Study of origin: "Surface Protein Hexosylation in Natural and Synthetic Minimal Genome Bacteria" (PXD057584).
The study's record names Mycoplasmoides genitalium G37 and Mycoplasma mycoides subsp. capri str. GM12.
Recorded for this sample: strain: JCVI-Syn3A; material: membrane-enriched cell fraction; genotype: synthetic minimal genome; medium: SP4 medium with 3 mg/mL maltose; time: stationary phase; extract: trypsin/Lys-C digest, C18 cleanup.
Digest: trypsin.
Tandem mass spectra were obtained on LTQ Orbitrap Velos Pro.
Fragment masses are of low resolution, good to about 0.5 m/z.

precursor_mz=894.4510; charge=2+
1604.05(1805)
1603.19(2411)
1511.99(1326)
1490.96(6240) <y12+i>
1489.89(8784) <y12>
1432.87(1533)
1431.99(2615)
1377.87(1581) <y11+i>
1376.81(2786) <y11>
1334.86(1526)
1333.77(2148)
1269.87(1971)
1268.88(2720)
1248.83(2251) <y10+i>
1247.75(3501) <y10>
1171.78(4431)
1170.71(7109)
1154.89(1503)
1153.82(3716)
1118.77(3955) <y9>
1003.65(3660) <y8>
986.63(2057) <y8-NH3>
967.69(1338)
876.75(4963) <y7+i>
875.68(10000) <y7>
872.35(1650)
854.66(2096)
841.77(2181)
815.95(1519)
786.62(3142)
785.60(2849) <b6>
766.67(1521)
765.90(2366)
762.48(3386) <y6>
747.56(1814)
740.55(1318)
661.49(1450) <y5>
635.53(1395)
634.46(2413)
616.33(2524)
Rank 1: [Carbamidomethyl]-KILEEDQLTEDELR
Reliability: 85%
Could also be: another sequence or form [15%]
Modified residues: carbamidomethylation on the N-terminus; Elemental formula: C75H126N20O30; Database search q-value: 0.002; Protein: Lon protease (lon, Q6MTF4); Position in protein: 530-543; Observed mass: 1786.887 Da; Stretches of unproven order: K1-I2, E10-R14